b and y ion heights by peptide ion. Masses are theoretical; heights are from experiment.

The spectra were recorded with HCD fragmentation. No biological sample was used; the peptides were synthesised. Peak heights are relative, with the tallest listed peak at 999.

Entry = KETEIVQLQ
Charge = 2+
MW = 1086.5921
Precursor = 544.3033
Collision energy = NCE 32
#质荷比, 相对强度, 归属
147.076, 999, y(1)
260.160, 539, y(2)
828.446, 450, b(7)
601.319, 440, b(5)
700.388, 410, b(6)
941.530, 200, b(8)
488.235, 80, b(4)
350.697, 70, b(6) 2+
258.145, 60, b(2)
388.219, 50, y(3)
359.193, 30, b(3)
487.287, 30, y(4)
414.727, 20, b(7) 2+
301.163, 10, b(5) 2+
$$$$

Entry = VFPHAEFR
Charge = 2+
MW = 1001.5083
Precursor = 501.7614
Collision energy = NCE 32
#质荷比, 相对强度, 归属
378.693, 999, y(6) 2+
330.167, 939, y(5) 2+
756.379, 849, y(6)
522.267, 519, y(4)
659.326, 330, y(5)
322.187, 220, y(2)
247.144, 90, b(2)
452.227, 80, y(7) 2+
451.230, 70, y(3)
175.119, 60, y(1)
903.447, 30, y(7)
$$$$

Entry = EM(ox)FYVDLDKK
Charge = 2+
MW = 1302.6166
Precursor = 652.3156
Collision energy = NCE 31
#质荷比, 相对强度, 归属
1027.546, 999, y(8)
717.414, 709, y(6)
618.346, 659, y(5)
275.208, 639, y(2)
880.477, 629, y(7)
277.085, 410, b(2)
503.319, 270, y(4)
390.235, 250, y(3)
424.154, 210, b(3)
147.113, 170, y(1)
514.277, 120, y(8) 2+
$$$$

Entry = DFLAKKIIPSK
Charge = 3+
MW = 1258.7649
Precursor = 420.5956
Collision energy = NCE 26
#质荷比, 相对强度, 归属
499.342, 999, y(9) 2+
331.198, 599, y(3)
442.800, 370, y(8) 2+
263.103, 250, b(2)
444.282, 130, y(4)
147.113, 120, y(1)
407.281, 90, y(7) 2+
234.145, 70, y(2)
557.366, 70, y(5)
572.876, 70, y(10) 2+
376.187, 60, b(3)
685.461, 60, y(6)
166.102, 40, y(3) 2+
343.234, 40, y(6) 2+
408.753, 40, b(7) 2+
465.295, 40, b(8) 2+
703.414, 40, b(6)
447.224, 30, b(4)
813.556, 30, y(7)
816.498, 30, b(7)
222.644, 20, y(4) 2+
279.186, 10, y(5) 2+
929.582, 10, b(8)
$$$$

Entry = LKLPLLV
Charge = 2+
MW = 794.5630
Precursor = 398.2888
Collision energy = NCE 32
#质荷比, 相对强度, 归属
118.086, 999, y(1)
565.407, 971, b(5)
452.323, 732, b(4)
231.170, 422, y(2)
355.270, 366, b(3)
242.186, 267, b(2)
678.491, 197, b(6)
441.307, 183, y(4)
682.486, 84, y(6)
554.391, 56, y(5)
226.665, 42, b(4) 2+
283.207, 28, b(5) 2+
$$$$

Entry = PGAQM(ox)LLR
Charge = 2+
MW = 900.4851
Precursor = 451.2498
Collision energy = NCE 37
#质荷比, 相对强度, 归属
155.081, 999, b(2)
175.119, 666, y(1)
804.440, 518, y(7)
226.119, 407, b(3)
401.287, 259, y(3)
288.203, 222, y(2)
354.177, 148, b(4)
747.418, 148, y(6)
548.323, 111, y(4)
676.381, 111, y(5)
501.213, 74, b(5)
614.297, 74, b(6)
$$$$

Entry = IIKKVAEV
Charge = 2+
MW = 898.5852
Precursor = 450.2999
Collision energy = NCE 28
#质荷比, 相对强度, 归属
673.424, 999, y(6)
786.508, 240, y(7)
227.175, 190, b(2)
393.758, 190, y(7) 2+
545.329, 130, y(5)
118.086, 100, y(1)
782.513, 100, b(7)
391.760, 60, b(7) 2+
653.471, 60, b(6)
337.216, 40, y(6) 2+
582.434, 40, b(5)
242.186, 20, b(4) 2+
247.129, 20, y(2)
483.365, 20, b(4)
318.166, 10, y(3)
$$$$

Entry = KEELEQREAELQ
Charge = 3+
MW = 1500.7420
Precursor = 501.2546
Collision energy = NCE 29
#质荷比, 相对强度, 归属
621.802, 999, b(10) 2+
147.076, 869, y(1)
678.344, 420, b(11) 2+
557.280, 170, b(9) 2+
260.160, 130, y(2)
622.810, 130, y(10) 2+
521.762, 40, b(8) 2+
258.145, 20, b(2)
387.187, 20, b(3)
457.241, 20, b(7) 2+
500.271, 20, b(4)
558.288, 20, y(9) 2+
629.314, 20, b(5)
$$$$

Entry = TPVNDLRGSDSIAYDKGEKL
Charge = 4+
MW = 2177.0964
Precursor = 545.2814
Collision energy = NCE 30
#质荷比, 相对强度, 归属
551.293, 999, y(15) 3+
660.673, 583, y(18) 3+
132.102, 458, y(1)
627.650, 458, y(17) 3+
571.775, 395, b(11) 2+
527.246, 354, b(5)
689.383, 354, y(6)
693.023, 354, y(19) 3+
628.318, 291, b(12) 2+
923.483, 291, y(8)
852.446, 250, y(7)
199.108, 229, b(2)
462.245, 208, y(8) 2+
260.197, 166, y(2)
426.727, 166, y(7) 2+
528.259, 166, b(10) 2+
446.261, 146, y(4)
853.453, 146, b(8)
940.971, 125, y(17) 2+
287.682, 104, y(5) 2+
298.176, 104, b(3)
574.356, 104, y(5)
663.836, 83, b(13) 2+
427.230, 62, b(8) 2+
619.817, 62, y(11) 2+
1142.544, 62, b(11)
345.195, 42, y(6) 2+
389.239, 42, y(3)
513.599, 42, y(14) 3+
562.303, 42, y(10) 2+
589.635, 42, y(16) 3+
640.310, 42, b(18) 3+
769.894, 42, y(14) 2+
$$$$

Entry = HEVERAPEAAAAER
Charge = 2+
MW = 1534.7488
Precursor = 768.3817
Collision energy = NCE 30
#质荷比, 相对强度, 归属
635.331, 999, y(12) 2+
175.119, 679, y(1)
521.275, 549, y(10) 2+
1361.644, 490, b(13)
588.310, 370, y(6)
948.453, 340, b(8)
885.442, 320, y(9)
581.286, 300, b(11) 2+
651.321, 300, b(5)
267.109, 190, b(2)
814.405, 170, y(8)
616.805, 150, b(12) 2+
681.326, 140, b(13) 2+
495.220, 110, b(4)
$$$$

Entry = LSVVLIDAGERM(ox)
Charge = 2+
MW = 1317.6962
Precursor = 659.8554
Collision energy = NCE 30
#质荷比, 相对强度, 归属
807.367, 999, y(7)
920.451, 999, y(8)
694.282, 919, y(6)
1019.519, 480, y(9)
399.260, 450, b(4)
579.255, 420, y(5)
300.192, 350, b(3)
201.123, 250, b(2)
508.218, 250, y(4)
512.344, 140, b(5)
1118.587, 100, y(10)
322.154, 60, y(2)
1205.620, 60, y(11)
166.053, 30, y(1)
510.263, 30, y(9) 2+
625.428, 30, b(6)
1153.658, 30, b(11)
$$$$

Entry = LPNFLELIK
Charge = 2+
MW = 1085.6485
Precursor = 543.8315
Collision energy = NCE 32
#质荷比, 相对强度, 归属
487.289, 999, y(8) 2+
876.519, 330, y(7)
762.476, 180, y(6)
973.572, 180, y(8)
147.113, 160, y(1)
615.408, 120, y(5)
714.382, 110, b(6)
211.144, 80, b(2)
502.324, 80, y(4)
260.197, 60, y(2)
373.281, 50, y(3)
472.255, 40, b(4)
827.466, 40, b(7)
325.187, 20, b(3)
$$$$